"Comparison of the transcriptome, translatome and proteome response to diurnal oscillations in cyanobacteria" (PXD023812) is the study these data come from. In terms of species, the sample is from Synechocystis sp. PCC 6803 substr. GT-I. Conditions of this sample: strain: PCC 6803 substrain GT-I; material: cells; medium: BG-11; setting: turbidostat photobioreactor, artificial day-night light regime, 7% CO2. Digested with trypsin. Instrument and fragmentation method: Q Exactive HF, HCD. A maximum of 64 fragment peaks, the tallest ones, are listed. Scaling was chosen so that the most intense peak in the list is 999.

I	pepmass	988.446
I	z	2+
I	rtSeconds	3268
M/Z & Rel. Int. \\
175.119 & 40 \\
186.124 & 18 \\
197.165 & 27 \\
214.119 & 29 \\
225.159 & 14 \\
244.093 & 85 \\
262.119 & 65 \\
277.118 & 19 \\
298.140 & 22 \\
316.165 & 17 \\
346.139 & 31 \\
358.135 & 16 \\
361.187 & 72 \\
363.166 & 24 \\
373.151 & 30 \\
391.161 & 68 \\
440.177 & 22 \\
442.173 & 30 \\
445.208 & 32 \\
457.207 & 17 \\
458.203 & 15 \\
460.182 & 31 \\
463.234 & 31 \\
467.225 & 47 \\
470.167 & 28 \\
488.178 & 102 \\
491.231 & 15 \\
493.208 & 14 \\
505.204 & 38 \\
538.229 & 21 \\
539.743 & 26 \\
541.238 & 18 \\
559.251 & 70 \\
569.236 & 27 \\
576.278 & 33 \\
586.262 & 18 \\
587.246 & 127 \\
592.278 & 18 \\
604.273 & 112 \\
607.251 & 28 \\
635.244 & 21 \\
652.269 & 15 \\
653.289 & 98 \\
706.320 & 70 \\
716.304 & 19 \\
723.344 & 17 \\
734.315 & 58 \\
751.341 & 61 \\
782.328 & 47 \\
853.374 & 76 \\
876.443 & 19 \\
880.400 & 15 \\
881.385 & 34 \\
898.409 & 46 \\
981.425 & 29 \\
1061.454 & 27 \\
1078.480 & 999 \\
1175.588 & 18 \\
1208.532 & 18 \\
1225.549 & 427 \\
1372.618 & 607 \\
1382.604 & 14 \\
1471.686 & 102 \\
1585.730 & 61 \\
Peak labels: 175.119 (y1), 186.124 (internal-NV-CO), 214.119 (internal-NV), 244.093 (b3), 262.119 (internal-FN), 277.118 (internal-EF), 361.187 (internal-FNV), 363.166 (a4), 373.151 (b4-H2O), 391.161 (b4), 467.225 (y3), 488.178 (b5-NH3), 505.204 (b5), 539.743 (y9²⁺), 576.278 (a6), 586.262 (b6-H2O), 587.246 (b6-NH3), 604.273 (b6), 653.289 (y5), 723.344 (a7), 734.315 (b7-NH3), 751.341 (b7), 782.328 (y6), 853.374 (y7), 880.400 (b8-H2O), 881.385 (b8-NH3), 898.409 (b8), 981.425 (y8), 1061.454 (y9-NH3), 1078.480 (y9), 1208.532 (y10-NH3), 1225.549 (y10), 1372.618 (y11), 1471.686 (y12), 1585.730 (y13)
Interpretation: GGEFNVFFPQAEGEYER, 0.99
Elemental formula: C90H122N22O29
Calculated mass: 1974.8748 Da
Bonds covered: 12 of 16
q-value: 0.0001
From protein: Slr0695 protein (slr0695, P72967)
Protein positions: 55-71
Precursor neutral mass: 1974.877 Da
Residues whose order the peaks leave open: G1-E3, G13-E14, Y15-E16